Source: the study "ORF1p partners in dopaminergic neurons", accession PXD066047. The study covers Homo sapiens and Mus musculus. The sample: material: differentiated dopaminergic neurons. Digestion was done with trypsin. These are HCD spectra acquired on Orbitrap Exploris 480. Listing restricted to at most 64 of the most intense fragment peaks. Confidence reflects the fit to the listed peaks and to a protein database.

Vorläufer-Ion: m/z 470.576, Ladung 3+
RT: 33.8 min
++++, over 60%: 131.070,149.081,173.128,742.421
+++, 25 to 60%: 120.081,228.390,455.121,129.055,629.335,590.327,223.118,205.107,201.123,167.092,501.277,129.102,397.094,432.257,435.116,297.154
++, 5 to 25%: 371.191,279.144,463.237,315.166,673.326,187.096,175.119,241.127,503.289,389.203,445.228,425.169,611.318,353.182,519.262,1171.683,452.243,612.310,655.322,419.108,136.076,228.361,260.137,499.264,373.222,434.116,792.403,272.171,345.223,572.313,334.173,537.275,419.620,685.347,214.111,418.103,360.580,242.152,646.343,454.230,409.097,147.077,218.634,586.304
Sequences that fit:
#1 VRNESSFSASLGR - 0.99
PTMs: none; Backbone bonds with an ion: 8 of 12; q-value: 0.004; Protein match: Protein PRRC2B (PRRC2B, Q5JSZ5); Location: 774-786; Measured neutral mass: 1408.706 Da
Fragment assignments: y1 (175.12); y3 (345.22); y4 (432.26); y5 (503.29); y6 (590.33); b4 (499.26); b5 (586.30); b6 (673.33); y6-H2O (572.31); b2-NH3++ (120.08); b4-H2O++ (241.13); b6-H2O (655.32)